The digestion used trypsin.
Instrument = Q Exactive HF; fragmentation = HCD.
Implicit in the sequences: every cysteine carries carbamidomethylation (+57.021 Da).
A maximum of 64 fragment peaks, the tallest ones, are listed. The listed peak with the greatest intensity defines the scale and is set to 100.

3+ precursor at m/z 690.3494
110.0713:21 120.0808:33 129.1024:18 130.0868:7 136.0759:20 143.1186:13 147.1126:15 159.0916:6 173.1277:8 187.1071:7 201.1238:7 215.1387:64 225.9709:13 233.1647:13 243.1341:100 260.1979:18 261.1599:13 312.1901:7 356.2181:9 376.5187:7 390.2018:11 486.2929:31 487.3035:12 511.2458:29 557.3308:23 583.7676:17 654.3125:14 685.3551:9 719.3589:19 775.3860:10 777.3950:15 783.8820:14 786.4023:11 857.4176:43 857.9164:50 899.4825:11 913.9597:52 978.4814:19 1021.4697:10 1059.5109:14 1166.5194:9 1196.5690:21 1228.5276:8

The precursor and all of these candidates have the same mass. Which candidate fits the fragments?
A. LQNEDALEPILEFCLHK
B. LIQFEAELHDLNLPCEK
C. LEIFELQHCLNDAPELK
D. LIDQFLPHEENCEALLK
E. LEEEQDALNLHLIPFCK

C, which is LEIFELQHCLNDAPELK.

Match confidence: very strong, 99%
Fragment ions: y1+ (147.1126), y2+ (260.1979), y4+ (486.2929), y5+ (557.3308), y7+ (786.4023), y8+ (899.4825), y9+ (1059.5109), y10+ (1196.5690), y12++ (719.3589), y13++ (783.8820), y14++ (857.4176), y15++ (913.9597), y16++ (978.4814), b2+ (243.1341), b3+ (356.2181), y1-H2O+ (129.1024), y1-NH3+ (130.0868), y11-NH3++ (654.3125), a2+ (215.1387), internal-IF-CO (233.1647), internal-IF (261.1599), internal-EIF (390.2018), Imm-H (110.0713), Imm-F (120.0808), y14++ isotope (857.9164)